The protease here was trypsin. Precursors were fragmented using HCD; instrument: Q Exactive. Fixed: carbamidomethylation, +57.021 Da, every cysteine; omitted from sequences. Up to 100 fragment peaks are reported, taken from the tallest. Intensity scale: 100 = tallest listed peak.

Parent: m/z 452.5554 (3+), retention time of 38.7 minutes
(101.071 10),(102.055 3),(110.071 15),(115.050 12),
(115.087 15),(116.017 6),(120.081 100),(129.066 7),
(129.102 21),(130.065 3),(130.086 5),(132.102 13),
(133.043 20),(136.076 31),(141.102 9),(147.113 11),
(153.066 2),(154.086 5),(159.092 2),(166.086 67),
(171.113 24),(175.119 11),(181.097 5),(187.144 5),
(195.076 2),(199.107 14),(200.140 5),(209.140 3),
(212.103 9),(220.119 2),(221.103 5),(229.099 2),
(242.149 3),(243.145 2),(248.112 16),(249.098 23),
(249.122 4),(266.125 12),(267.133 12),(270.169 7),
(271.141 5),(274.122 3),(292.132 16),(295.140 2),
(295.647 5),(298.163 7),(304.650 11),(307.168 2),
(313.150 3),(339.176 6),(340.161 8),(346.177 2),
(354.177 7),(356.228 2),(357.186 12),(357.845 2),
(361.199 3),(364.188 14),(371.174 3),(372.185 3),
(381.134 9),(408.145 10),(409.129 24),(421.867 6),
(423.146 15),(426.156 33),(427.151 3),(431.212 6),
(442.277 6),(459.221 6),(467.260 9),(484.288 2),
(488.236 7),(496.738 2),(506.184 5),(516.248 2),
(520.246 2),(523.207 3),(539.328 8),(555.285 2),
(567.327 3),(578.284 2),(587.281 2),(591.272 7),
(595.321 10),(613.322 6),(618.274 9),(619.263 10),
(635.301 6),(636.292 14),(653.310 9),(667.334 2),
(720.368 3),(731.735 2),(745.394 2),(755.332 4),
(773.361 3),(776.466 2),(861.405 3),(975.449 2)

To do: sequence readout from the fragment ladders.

Precursor neutral mass is 1354.644 Da (m/z 452.5554, charge state 3+).

y ladder from the C-terminus, baseline water + proton = 19.018:
y1 166.086: +147.068 = F
y2 267.133: +101.047 = T
y3 364.188: +97.055 = P
y(n) 720.368: +356.180 = a stretch of undetermined residues
Last y ion to MH+: 635.28 = a stretch of undetermined residues

b ladder from the N-terminus, baseline proton = 1.007:
b2 266.125: +265.118 = a gap that could be H + Q
b3 426.156: +160.031 = C(+57.02)
b4 523.207: +97.051 = P
b5 636.292: +113.085 = L/I

Putting the steps together: {265.118}CPL{356.180}PTF. This is not a full sequence. I and L are not distinguished.

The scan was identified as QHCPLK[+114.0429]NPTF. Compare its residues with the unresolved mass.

QH accounts for the 265.118 gap (calc. 265.117).
K[+114.0429]N accounts for the 356.180 gap (calc. 356.181).
The peptide's calculated mass is 1354.645 Da.

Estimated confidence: high
Assignments:
101.07,a(1)
110.07,imm. H
120.08,imm. F
133.04,imm. C(cam)
166.09,y(1)
171.11,int. PT-28
181.10,int. PT-18
199.11,int. PT
212.10,int. NP
248.11,b(2)-18
249.10,b(2)-17
249.12,y(2)-18
266.13,b(2)
267.13,y(2)
295.14,int. NPT-18
313.15,int. NPT
346.18,y(3)-18
356.23,int. LK[+114.0429]
357.19,int. K[+114.0429]N
364.19,y(3)
371.17,int. CPL
408.15,b(3)-18
409.13,b(3)-17
426.16,b(3)
496.74,b(7)^2
506.18,b(4)-17
523.21,b(4)
555.29,int. K[+114.0429]NPT
567.33,int. PLK[+114.0429]N
587.28,b(9)-17^2
619.26,b(5)-17
636.29,b(5)
720.37,y(5)
861.41,b(6)-17
975.45,b(7)-17